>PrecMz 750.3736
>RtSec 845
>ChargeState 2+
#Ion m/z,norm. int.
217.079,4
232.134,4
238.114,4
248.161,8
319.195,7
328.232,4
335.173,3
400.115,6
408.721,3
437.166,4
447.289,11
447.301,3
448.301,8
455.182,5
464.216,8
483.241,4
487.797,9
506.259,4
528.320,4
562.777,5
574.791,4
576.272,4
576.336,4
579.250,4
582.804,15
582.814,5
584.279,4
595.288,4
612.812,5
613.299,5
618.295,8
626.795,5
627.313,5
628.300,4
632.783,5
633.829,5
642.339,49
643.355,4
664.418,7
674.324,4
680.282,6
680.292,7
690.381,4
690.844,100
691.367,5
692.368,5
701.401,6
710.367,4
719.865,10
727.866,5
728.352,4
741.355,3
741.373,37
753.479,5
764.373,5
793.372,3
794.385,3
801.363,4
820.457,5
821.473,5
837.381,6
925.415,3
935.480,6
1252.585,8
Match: TDYGKDLMEKAKT
Chance of being right: 0.99
Not ruled out: none
Modified residues: none; Precursor mass error: -0.7 ppm; Matched intensity: 56%; Bonds covered: 10 of 12; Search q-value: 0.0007
Fragment ions:
ion	m/z
b2	217.08
y2	248.16
y3	319.20
KAK internal	328.23
b4	437.17
y4	447.29
DYGK internal	464.22
y5	576.34
b11-NH3^2	618.30
b11^2	626.80
y11-NH3^2	633.83
y11^2	642.34
b6	680.29
b12^2	690.84
prec-H2O^2	741.37
b7	793.37
y7	820.46
y8	935.48
b11	1252.59

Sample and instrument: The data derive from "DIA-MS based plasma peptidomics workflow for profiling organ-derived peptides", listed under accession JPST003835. organism=Mus musculus. Sample conditions: material: plasma; extract: endogenous peptide extract. The samples were not digested with a protease. MS used: timsTOF HT.